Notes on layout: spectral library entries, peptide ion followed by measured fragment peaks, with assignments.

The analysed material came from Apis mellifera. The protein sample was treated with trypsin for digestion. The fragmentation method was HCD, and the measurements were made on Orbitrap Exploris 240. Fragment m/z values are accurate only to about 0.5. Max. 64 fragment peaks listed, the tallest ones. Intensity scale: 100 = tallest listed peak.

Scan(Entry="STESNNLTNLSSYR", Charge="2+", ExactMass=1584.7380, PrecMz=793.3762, mz_values=np.array([129.23, 143.21, 161.10, 171.23, 175.23, 189.16, 199.19, 202.16, 213.14, 216.16, 228.20, 229.16, 231.15, 244.17, 262.21, 285.21, 299.20, 300.22, 301.15, 313.24, 316.22, 318.17, 321.28, 338.24, 355.27, 357.16, 369.21, 387.16, 391.25, 397.10, 399.26, 410.22, 411.21, 425.31, 426.26, 439.22, 456.16, 484.20, 490.28, 495.26, 512.30, 513.26, 616.28, 625.37, 626.38, 722.35, 739.46, 740.49, 822.48, 840.51, 841.47, 953.64, 954.61, 1050.58, 1067.69, 1068.64, 1131.67, 1164.67, 1181.75, 1182.70, 1251.73, 1268.68, 1269.66, 1397.76]), intensity_values=np.array([8, 14, 16, 45, 24, 27, 10, 11, 7, 8, 9, 8, 7, 6, 11, 6, 7, 29, 8, 8, 8, 9, 9, 13, 10, 7, 11, 7, 7, 8, 6, 9, 10, 27, 7, 11, 9, 7, 7, 6, 55, 13, 8, 28, 9, 8, 43, 16, 7, 100, 33, 38, 14, 8, 27, 17, 7, 6, 21, 12, 8, 31, 20, 10]), annotation=["", "", "a(2)", "b(2)-H2O", "y(1)", "b(2)", "", "", "", "", "", "", "", "", "", "", "", "b(3)-H2O", "", "", "", "b(3)", "y(2)-NH3", "y(2)", "", "", "", "b(4)-H2O", "", "", "", "", "", "y(3)", "y(3)+i", "", "", "", "", "y(4)-NH3", "y(4)", "y(4)+i", "b(6)-NH3", "y(5)", "y(5)+i", "y(6)-NH3", "y(6)", "y(6)+i", "y(7)-H2O", "y(7)", "y(7)+i", "y(8)", "y(8)+i", "y(9)-NH3", "y(9)", "y(9)+i", "", "y(10)-NH3", "y(10)", "y(10)+i", "y(11)-NH3", "y(11)", "y(11)+i", "y(12)"])
Reliability: near certain